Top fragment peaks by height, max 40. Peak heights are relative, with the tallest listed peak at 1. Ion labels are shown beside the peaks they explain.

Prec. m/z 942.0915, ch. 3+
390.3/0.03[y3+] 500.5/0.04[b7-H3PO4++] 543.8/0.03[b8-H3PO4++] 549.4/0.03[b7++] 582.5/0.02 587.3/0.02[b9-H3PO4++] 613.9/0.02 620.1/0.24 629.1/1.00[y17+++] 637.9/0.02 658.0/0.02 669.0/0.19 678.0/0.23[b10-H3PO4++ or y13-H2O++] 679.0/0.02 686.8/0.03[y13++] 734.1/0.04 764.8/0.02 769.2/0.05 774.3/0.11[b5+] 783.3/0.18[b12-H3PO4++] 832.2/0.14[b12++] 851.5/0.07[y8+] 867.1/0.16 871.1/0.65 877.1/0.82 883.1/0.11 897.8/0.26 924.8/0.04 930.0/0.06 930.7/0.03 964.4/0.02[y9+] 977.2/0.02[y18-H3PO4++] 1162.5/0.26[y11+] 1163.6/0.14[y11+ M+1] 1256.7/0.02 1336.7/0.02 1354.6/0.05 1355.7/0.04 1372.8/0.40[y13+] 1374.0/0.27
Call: (+229.16)-EQGTES(+79.97)RSST(+79.97)PLPTISSSAENTR 55%; alternatively (+229.16)-EQGTESRS(+79.97)ST(+79.97)PLPTISSSAENTR 15%; alternatively (+229.16)-EQGTES(+79.97)RS(+79.97)STPLPTISSSAENTR 10%; alternatively (+229.16)-EQGTES(+79.97)RSS(+79.97)TPLPTISSSAENTR 5%; alternatively none of these 15%
Precursor neutral mass: 2823.253 Da

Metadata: The biological source of the sample is Homo sapiens. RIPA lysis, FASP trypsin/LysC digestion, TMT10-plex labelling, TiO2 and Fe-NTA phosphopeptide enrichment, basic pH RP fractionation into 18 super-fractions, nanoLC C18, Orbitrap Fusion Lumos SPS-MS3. Sample conditions: strain: ALL-5 primary acute lymphoblastic leukemia cells; material: cells (G1 phase, elutriated); health: acute lymphoblastic leukemia; medium: Iscove's Modified Dulbecco's Medium with supplements; extract: phosphopeptide enriched (TiO2 and Fe-NTA). Proteins were digested with trypsin. The instrument used was Orbitrap Fusion Lumos. MS2 resolution: low (0.5 m/z tolerance).